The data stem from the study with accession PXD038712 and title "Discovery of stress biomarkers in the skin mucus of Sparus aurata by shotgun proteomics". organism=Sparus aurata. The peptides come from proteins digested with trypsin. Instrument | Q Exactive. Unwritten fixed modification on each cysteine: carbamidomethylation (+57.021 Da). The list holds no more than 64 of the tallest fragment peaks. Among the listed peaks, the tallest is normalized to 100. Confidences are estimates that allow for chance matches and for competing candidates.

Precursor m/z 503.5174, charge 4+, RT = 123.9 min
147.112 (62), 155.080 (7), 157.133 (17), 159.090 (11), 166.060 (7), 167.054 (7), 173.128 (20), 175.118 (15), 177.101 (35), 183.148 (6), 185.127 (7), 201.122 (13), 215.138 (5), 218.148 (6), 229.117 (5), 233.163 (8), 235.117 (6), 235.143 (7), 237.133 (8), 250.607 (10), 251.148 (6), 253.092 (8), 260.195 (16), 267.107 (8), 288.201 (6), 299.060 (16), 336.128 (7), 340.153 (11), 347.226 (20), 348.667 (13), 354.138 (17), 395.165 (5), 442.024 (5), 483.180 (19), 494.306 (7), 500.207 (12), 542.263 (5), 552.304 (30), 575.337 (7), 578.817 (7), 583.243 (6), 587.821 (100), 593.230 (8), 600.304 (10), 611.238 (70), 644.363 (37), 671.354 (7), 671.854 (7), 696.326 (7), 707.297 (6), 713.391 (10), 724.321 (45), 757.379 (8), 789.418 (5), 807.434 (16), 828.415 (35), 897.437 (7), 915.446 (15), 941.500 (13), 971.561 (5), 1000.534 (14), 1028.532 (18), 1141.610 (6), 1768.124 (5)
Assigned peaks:
147.112: y1
157.133: int IA-CO
173.128: int SL-CO
185.127: int IA
201.122: int SL
229.117: int DL
253.092: int DH
260.195: y2
267.107: int HE
336.128: b3-H2O
347.226: y3
354.138: b3
395.165: int HEQ
483.180: b4
552.304: y10++
575.337: y5
578.817: y11-H2O++
583.243: a5
587.821: y11++
593.230: b5-H2O
611.238: b5
644.363: y12++
696.326: a6
707.297: b6-NH3
724.321: b6
What it could be:
1. TDHEQIIASLRGDLDSLK (confidence 99%)
Chemical formula: C85H143N25O31; Monoisotopic mass: 2010.0382 Da; Bonds covered: 10 of 17; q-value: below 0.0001; Protein's organism: Sparus aurata; Stretches of unproven order: T1-H3, S9-D13, L14-D15